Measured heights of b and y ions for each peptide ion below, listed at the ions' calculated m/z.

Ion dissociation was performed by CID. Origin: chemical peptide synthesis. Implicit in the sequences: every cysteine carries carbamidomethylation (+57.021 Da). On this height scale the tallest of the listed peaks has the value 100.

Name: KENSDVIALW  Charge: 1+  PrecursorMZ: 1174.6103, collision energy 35
372.188 = 1% (b3+)
459.220 = 1% (b4+)
502.302 = 1% (y4+)
574.247 = 9% (b5+)
601.371 = 1% (y5+)
673.315 = 10% (b6+)
716.398 = 1% (y6+)
786.399 = 27% (b7+)
803.430 = 1% (y7+)
857.436 = 30% (b8+)
917.473 = 1% (y8+)
970.520 = 100% (b9+)
1046.515 = 1% (y9+)

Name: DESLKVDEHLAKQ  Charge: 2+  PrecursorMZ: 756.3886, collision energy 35
245.077 = 5% (b2+)
275.171 = 9% (y2+)
332.109 = 9% (b3+)
346.208 = 11% (y3+)
363.201 = 1% (y6++)
394.195 = 1% (b7++)
445.193 = 4% (b4+)
459.293 = 8% (y4+)
470.248 = 1% (y8++)
527.246 = 23% (b9++)
534.296 = 7% (y9++)
573.288 = 3% (b5+)
583.788 = 27% (b10++)
590.838 = 7% (y10++)
596.352 = 20% (y5+)
619.307 = 50% (b11++)
634.354 = 36% (y11++)
672.356 = 21% (b6+)
683.354 = 100% (b12++)
698.875 = 63% (y12++)
725.394 = 36% (y6+)
787.383 = 44% (b7+)
840.421 = 28% (y7+)
916.426 = 16% (b8+)
939.489 = 41% (y8+)
1053.485 = 22% (b9+)
1067.584 = 23% (y9+)
1166.569 = 39% (b10+)
1180.668 = 3% (y10+)
1237.606 = 44% (b11+)
1267.700 = 2% (y11+)
1365.701 = 7% (b12+)

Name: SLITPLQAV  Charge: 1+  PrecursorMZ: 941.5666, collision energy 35
314.207 = 1% (b3+)
317.182 = 2% (y3+)
415.255 = 3% (b4+)
430.266 = 1% (y4+)
512.308 = 2% (b5+)
527.319 = 100% (y5+)
625.392 = 8% (b6+)
628.366 = 41% (y6+)
741.451 = 8% (y7+)
753.451 = 32% (b7+)
824.488 = 55% (b8+)
854.535 = 1% (y8+)

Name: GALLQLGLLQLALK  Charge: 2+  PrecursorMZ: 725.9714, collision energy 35
242.150 = 3% (b3+)
260.197 = 8% (y2+)
331.234 = 6% (y3+)
355.234 = 4% (b4+)
428.287 = 1% (y8++)
444.318 = 10% (y4+)
483.293 = 5% (b5+)
572.377 = 17% (y5+)
596.377 = 25% (b6+)
605.400 = 10% (y11++)
653.398 = 9% (b7+)
661.942 = 11% (y12++)
685.461 = 69% (y6+)
697.461 = 100% (y13++)
766.482 = 10% (b8+)
798.545 = 6% (y7+)
855.566 = 52% (y8+)
879.566 = 10% (b9+)
968.650 = 19% (y9+)
1007.625 = 8% (b10+)
1096.709 = 16% (y10+)
1120.709 = 8% (b11+)
1191.746 = 24% (b12+)
1209.793 = 8% (y11+)
1304.830 = 16% (b13+)
1322.877 = 2% (y12+)
1393.914 = 1% (y13+)

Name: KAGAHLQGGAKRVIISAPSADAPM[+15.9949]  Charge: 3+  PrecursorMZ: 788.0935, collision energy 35
263.106 = 9% (y2+)
328.198 = 1% (b4+)
334.143 = 1% (y3+)
382.214 = 1% (b8++)
410.725 = 1% (b9++)
446.243 = 1% (b10++)
449.170 = 1% (y4+)
465.257 = 1% (b5+)
510.291 = 1% (b11++)
520.207 = 1% (y5+)
578.341 = 1% (b6+)
607.239 = 1% (y6+)
637.876 = 1% (b13++)
672.353 = 1% (y13++)
694.418 = 3% (b14++)
704.292 = 3% (y7+)
706.399 = 1% (b7+)
736.401 = 1% (y14++)
750.960 = 4% (b15++)
763.421 = 1% (b8+)
771.919 = 1% (y15++)
775.329 = 1% (y8+)
794.476 = 1% (b16++)
820.442 = 1% (b9+)
829.994 = 9% (b17++)
862.361 = 1% (y9+)
878.521 = 1% (b18++)
891.480 = 1% (b10+)
922.037 = 1% (b19++)
949.512 = 1% (y19++)
957.555 = 4% (b20++)
975.445 = 1% (y10+)
1015.069 = 13% (b21++)
1018.041 = 1% (y20++)
1019.574 = 1% (b11+)
1050.587 = 100% (b22++)
1053.560 = 2% (y21++)
1082.071 = 1% (y22++)
1117.589 = 1% (y23++)
1187.598 = 1% (y12+)
1387.828 = 1% (b14+)
1500.912 = 1% (b15+)
1658.981 = 1% (b17+)